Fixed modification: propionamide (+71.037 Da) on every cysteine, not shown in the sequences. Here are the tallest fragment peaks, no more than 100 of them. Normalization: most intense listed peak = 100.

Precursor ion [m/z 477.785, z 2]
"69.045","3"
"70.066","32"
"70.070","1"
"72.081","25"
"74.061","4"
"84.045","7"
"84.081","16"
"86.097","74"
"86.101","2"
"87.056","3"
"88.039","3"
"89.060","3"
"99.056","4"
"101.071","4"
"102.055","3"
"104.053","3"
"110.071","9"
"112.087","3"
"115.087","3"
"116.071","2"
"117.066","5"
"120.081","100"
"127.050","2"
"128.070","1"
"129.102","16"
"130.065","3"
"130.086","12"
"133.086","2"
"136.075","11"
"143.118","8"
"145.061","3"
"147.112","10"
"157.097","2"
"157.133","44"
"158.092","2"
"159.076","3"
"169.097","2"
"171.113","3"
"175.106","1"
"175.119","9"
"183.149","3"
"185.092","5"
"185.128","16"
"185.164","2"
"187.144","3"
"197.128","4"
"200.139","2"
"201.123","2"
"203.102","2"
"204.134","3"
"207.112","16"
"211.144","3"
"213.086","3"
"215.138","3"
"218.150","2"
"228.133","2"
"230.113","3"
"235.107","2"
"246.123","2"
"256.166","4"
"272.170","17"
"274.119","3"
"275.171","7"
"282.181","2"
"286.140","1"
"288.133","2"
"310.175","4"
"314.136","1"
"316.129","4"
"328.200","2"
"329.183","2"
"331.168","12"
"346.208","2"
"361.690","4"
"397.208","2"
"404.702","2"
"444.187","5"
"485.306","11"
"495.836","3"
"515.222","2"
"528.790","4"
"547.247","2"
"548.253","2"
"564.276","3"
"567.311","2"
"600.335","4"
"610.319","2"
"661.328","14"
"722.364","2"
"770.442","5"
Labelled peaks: 147.112 = y1; 204.134 = y2; 275.171 = y3; 485.306 = y5; 600.335 = y6; 770.442 = y8; 185.128 = b2; 256.166 = b3; 567.311 = b6; 129.102 = y1-H2O; 130.086 = y1-NH3; 157.133 = a2; 282.181 = internal PIA; 286.140 = internal AVD; 397.208 = internal DPIA; 70.066 = imm. P; 72.081 = imm. V; 84.081 = imm. K-NH3; 86.097 = imm. L/I; 88.039 = imm. D
Candidate: AIAVDPIAGK
Certainty: confident
Elemental formula: C43H75N11O13
Intensity explained: 44%
Backbone bonds with an ion: 8 of 9
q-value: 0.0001
Taxon: Homo sapiens
Order not fixed by the main ion series: A1-I2

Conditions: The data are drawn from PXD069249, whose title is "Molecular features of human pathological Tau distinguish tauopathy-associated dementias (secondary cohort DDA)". Biological source: Homo sapiens. Recorded for this sample: material: brain tissue, Brodmann area 39; extract: sarkosyl-insoluble fraction; clinical group: corticobasal degeneration. The sample was digested using trypsin. Mass spectrometer: Q Exactive HF. Fragmentation method: HCD.